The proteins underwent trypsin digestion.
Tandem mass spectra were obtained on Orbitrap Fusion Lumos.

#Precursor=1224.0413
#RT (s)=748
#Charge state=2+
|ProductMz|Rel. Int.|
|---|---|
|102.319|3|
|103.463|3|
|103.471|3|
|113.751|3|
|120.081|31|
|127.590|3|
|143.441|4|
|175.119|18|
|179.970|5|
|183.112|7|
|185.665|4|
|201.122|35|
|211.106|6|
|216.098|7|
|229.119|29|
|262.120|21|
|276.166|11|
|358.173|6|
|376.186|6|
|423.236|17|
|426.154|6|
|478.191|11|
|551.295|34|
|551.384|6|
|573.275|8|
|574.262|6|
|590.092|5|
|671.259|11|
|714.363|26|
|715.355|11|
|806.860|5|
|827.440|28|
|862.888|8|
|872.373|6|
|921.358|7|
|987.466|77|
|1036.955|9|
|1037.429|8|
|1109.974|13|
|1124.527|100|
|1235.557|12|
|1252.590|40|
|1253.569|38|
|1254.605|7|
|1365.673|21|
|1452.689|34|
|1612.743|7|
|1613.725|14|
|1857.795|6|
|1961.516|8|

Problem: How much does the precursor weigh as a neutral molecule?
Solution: A neutral mass of 2446.068 Da follows from (m/z − 1.00728) × 2.

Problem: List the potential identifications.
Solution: EVFNTDEC(+57.02)SIQHC(+57.02)LYQFTR (confidence 99%)

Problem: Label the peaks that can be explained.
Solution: imm. F (120.081), y(1) (175.119), a(2) (201.122), b(2)-H2O (211.106), internal-NT (216.098), b(2) (229.119), internal-FN (262.120), y(2) (276.166), b(3)-H2O (358.173), b(3) (376.186), y(3) (423.236), internal-QHC(+57.02) (426.154), internal-FNTD (478.191), y(4) (551.295), b(5)-H2O (573.275), y(5) (714.363), y(12)++ (806.860), y(6) (827.440), y(13)-NH3++ (862.888), y(7) (987.466), y(17)++ (1109.974), y(8) (1124.527), y(9)-NH3 (1235.557), y(9) (1252.590), y(10) (1365.673), y(11) (1452.689), y(12) (1612.743)

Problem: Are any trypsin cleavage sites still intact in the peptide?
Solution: The peptide contains none.

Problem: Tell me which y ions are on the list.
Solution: y1, y2, y3, y4, y5, y6, y7, y8, y9, y10, y11, y12 and y17.

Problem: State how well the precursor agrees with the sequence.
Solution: Calculated m/z 1224.0414 implies an error of -0.1 ppm.

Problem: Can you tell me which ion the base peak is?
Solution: It is y(8) at m/z 1124.527: the last 8 residues (HCLYQFTR), charge 1+.